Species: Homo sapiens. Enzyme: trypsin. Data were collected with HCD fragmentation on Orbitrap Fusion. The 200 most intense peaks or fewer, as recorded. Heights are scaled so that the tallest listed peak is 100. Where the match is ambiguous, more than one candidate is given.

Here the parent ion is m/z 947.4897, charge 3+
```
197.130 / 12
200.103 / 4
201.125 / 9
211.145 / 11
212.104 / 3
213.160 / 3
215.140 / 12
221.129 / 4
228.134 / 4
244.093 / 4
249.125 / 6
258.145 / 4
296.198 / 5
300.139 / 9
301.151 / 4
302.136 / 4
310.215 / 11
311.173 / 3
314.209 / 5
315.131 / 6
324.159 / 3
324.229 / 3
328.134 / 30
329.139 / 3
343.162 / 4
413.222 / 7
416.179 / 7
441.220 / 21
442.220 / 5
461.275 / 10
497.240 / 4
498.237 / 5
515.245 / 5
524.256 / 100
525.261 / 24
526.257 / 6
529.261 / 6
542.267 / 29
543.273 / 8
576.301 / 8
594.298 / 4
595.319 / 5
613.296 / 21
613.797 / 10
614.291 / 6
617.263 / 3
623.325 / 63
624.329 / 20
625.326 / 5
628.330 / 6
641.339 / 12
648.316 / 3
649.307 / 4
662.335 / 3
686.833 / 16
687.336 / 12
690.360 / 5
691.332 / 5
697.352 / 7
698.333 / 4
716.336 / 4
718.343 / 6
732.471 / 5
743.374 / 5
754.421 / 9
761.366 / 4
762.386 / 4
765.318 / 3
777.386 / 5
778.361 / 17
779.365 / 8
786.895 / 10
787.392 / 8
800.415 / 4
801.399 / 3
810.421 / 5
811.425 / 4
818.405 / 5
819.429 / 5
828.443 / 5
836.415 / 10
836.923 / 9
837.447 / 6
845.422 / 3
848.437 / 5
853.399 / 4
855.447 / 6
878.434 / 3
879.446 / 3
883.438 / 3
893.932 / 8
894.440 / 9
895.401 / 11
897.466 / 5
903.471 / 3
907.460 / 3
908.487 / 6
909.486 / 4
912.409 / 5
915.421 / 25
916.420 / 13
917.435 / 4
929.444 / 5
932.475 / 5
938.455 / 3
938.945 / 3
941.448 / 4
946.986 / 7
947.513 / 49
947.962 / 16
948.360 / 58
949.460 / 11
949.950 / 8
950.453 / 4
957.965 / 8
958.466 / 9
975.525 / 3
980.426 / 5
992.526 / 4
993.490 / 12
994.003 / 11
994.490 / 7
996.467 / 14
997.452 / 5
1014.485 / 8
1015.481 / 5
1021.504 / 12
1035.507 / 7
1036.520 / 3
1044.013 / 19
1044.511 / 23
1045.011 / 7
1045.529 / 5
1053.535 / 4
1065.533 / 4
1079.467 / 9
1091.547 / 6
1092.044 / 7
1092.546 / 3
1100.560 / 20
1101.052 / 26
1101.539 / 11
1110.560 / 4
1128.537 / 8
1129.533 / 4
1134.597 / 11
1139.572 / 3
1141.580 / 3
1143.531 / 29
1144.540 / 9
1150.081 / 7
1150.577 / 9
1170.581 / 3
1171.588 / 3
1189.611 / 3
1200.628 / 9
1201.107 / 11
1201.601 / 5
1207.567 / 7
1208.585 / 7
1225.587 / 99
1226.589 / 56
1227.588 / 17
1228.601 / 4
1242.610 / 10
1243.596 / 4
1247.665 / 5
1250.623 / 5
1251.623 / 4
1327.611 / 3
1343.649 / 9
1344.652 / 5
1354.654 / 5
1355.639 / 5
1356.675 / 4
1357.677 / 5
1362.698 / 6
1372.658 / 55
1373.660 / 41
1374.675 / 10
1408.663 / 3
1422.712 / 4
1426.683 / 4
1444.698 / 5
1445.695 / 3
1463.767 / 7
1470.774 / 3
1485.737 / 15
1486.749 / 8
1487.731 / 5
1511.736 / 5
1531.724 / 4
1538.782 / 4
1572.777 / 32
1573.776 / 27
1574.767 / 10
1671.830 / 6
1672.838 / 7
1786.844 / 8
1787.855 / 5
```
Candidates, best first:
1. C[Pyro-carbamidomethyl]AILTVLTAQDVSIFPNVHSDDSQVK [weak]
Precursor neutral mass: 2839.447 Da
Peak annotations:
524.26,b5-H2O
1225.59,y11
623.33,b6-H2O
1226.59,y11 isotope
1372.66,y12
1373.66,y12 isotope
1572.78,y14
328.13,b3
542.27,b5
1573.78,y14 isotope
915.42,y8
525.26,b5-H2O isotope
1044.51,y19++ isotope
441.22,b4
613.30,y11++
1100.56,y20++
624.33,b6-H2O isotope
1044.01,y19++
1227.59,y11 2nd isotope
778.36,y7
686.83,y12++
1485.74,y13
996.47,y9-H2O
916.42,y8 isotope
197.13,internal-LT-H2O
993.49,y18++
687.34,y12++ isotope
215.14,internal-LT
641.34,b6
949.46,y17-NH3++
786.90,y14++
461.28,y4
613.80,y11++ isotope
836.42,y15++
1574.77,y14 2nd isotope
836.92,y15++ isotope
1150.58,y21++ isotope
300.14,a3
1200.63,y22++
754.42,b7
201.13,internal-TV
958.47,y17++ isotope
894.44,y16++ isotope
787.39,y14++ isotope
543.27,b5 isotope
1486.75,y13 isotope
1128.54,y10
1786.84,y16
893.93,y16++
779.37,y7 isotope
957.97,y17++
576.30,y5
1014.49,y9
1207.57,y11-H2O
416.18,internal-TAQD
1150.08,y21++
1035.51,y19-NH3++
1045.01,y19++ 2nd isotope
413.22,a4
1672.84,y15 isotope
1092.04,y20-H2O++ isotope
837.45,b8-H2O
1671.83,y15
908.49,b9-H2O
315.13,internal-AQD
1091.55,y20-H2O++
1355.64,y12-NH3
691.33,y6
1354.65,y12-H2O
1015.48,y9 isotope
296.20,internal-LTV-H2O
743.37,y13++
625.33,b6-H2O 2nd isotope
1787.86,y16 isotope
997.45,y9-NH3
314.21,internal-LTV
442.22,b4 isotope
1129.53,y10 isotope
301.15,internal-TAQ
244.09,internal-QD
228.13,internal-QV
1228.60,y11 3rd isotope
200.10,internal-AQ
302.14,internal-DVS
909.49,b9-H2O isotope
343.16,internal-QDV
212.10,internal-PN
329.14,b3 isotope
1141.58,y21-NH3++
213.16,internal-VL
1092.55,y20-H2O++ 2nd isotope
311.17,internal-PNV